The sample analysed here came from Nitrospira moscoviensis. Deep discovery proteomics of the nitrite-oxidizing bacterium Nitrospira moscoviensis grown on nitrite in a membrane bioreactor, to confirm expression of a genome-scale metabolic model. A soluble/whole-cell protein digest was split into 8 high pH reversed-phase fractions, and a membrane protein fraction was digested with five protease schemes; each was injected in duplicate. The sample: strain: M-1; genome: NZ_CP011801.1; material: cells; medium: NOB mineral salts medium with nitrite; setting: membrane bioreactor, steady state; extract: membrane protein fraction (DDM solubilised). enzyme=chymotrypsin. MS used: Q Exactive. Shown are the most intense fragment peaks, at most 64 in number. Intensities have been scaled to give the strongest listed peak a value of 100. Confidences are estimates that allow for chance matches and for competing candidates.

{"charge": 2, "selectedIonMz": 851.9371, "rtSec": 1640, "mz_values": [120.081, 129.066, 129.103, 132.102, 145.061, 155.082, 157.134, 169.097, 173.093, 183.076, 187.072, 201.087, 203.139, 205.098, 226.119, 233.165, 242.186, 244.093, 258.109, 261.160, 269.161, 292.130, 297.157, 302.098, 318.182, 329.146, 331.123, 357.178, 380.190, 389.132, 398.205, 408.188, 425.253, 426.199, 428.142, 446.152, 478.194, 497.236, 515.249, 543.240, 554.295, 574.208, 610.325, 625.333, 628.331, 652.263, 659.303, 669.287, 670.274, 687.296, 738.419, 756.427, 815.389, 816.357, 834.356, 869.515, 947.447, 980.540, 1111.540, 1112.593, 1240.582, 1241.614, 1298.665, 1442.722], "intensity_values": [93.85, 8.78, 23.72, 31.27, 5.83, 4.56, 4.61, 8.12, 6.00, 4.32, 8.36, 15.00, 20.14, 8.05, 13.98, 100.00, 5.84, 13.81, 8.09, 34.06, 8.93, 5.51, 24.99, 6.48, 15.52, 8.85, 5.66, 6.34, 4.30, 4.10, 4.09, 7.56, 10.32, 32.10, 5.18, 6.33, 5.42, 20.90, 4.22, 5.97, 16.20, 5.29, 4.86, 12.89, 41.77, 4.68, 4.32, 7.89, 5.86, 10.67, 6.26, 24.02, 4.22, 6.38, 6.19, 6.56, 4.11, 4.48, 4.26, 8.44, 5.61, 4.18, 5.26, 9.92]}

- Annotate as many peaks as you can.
  120.081: imm F | 129.066: internal-AG | 132.102: y1 | 145.061: internal-GS | 169.097: internal-PA | 173.093: internal-AE-CO | 183.076: internal-AE-H2O | 187.072: internal-GE | 201.087: internal-AE | 203.139: y2 | 205.098: internal-FG | 226.119: internal-PAG | 233.165: a2 | 242.186: internal-LK | 244.093: internal-DQ | 258.109: internal-GAE | 261.160: b2 | 292.130: internal-FGS | 297.157: internal-PAGA | 302.098: internal-GED | 318.182: b3 | 329.146: internal-AGAE | 331.123: internal-GSGE | 357.178: internal-DQL | 389.132: internal-SGED | 426.199: internal-PAGAE | 497.236: internal-PAGAEA | 610.325: y7-H2O | 628.331: y7 | 738.419: y8-H2O | 756.427: y8 | 816.357: b8-H2O | 834.356: b8 | 869.515: y9 | 947.447: b9 | 980.540: y10-NH3 | 1112.593: y11 | 1298.665: y13 | 1442.722: y15

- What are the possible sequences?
  LFGSGEDQLKPAGAEAL
Confidence in the match: firm, 99%
Alternative assignments: none in contention

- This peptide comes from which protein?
  Putative Outer membrane protein, OmpA/MotB family (NITMOv2_0198, A0A0K2G6R5), residues 307 to 323.

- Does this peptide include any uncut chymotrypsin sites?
  Yes; the enzyme missed 3, after L1, F2 and L9.

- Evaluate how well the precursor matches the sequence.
  theoretical_mz=851.9360; error=+1.3 ppm.

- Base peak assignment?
  Assignment for m/z 233.165: a2, i.e. the first 2 residues (LF), charge 1+, minus CO.